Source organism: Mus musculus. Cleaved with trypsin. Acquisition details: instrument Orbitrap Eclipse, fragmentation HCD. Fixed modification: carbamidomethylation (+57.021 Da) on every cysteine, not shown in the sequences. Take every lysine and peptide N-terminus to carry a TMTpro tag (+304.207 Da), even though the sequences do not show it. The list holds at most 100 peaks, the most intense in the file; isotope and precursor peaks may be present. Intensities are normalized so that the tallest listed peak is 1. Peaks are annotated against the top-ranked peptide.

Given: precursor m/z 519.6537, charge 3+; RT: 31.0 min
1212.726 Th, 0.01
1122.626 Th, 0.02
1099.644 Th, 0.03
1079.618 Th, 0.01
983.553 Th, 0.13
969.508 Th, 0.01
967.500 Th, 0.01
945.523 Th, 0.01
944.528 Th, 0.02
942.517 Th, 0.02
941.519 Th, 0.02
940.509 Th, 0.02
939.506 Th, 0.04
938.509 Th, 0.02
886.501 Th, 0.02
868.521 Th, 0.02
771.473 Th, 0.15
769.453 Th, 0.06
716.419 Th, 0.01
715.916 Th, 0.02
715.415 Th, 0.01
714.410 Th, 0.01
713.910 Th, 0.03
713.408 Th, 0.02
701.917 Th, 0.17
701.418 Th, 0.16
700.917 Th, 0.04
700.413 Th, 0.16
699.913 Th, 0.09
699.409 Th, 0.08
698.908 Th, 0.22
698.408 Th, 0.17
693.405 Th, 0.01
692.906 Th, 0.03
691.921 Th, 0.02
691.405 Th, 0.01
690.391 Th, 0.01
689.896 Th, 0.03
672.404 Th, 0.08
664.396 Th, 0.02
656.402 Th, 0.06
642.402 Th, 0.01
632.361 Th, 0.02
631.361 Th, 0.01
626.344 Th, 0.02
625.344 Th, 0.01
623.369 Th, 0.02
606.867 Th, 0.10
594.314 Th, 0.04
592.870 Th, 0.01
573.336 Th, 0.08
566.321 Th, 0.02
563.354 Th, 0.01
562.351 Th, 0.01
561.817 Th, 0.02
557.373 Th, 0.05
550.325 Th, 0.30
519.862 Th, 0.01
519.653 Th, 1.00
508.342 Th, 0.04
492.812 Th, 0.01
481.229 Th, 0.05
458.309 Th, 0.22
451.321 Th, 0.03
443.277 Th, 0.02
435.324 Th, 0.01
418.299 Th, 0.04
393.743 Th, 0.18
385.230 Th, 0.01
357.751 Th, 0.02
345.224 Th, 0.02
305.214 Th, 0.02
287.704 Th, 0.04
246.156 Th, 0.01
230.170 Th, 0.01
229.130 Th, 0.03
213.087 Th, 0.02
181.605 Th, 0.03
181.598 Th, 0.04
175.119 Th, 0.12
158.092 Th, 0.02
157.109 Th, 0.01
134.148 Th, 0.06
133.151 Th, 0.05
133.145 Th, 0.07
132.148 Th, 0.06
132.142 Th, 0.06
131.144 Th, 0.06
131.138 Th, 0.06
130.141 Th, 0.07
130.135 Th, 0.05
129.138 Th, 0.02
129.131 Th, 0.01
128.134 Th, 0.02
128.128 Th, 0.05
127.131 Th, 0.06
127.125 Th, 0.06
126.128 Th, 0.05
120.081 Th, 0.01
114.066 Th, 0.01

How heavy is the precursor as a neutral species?
Computed: 1555.939 Da. Method: (m/z − 1.00728) × 3.

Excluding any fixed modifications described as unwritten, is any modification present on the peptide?
No modifications to list.

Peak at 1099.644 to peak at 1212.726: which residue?
Difference 113.082, in line with leucine or isoleucine (L/I) (residue mass 113.084).

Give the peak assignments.
175.119 → y1 +R
246.156 → y2 +A
345.224 → y3 +V
458.309 → y4 +I
573.336 → y5 +D
672.404 → y6 +V
771.473 → y7 +V
886.501 → y8 +D
983.553 → y9 +P
418.299 → b1 +I
287.704 → b2²⁺ +R
393.743 → b4²⁺ +PD
443.277 → b5²⁺ +V
492.812 → b6²⁺ +V
1099.644 → b7 +D
550.325 → b7²⁺
1212.726 → b8 +I
606.867 → b8²⁺
656.402 → b9²⁺ +V
691.921 → b10²⁺ +A
157.109 → y1-H2O
158.092 → y1-NH3
229.130 → y2-NH3
1122.626 → y10-NH3
561.817 → y10-NH3²⁺
557.373 → b2-NH3
769.453 → b4-NH3
385.230 → b4-NH3²⁺
868.521 → b5-NH3
519.653 → prec³⁺
213.087 → internal PD
305.214 → intact tag
126.128 → reporter
127.125 → reporter
127.131 → reporter
128.128 → reporter
128.134 → reporter
129.131 → reporter
129.138 → reporter
130.135 → reporter
130.141 → reporter
131.138 → reporter
131.144 → reporter
132.142 → reporter
132.148 → reporter
133.145 → reporter
133.151 → reporter
134.148 → reporter

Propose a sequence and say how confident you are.
IRPDVVDIVAR - 99%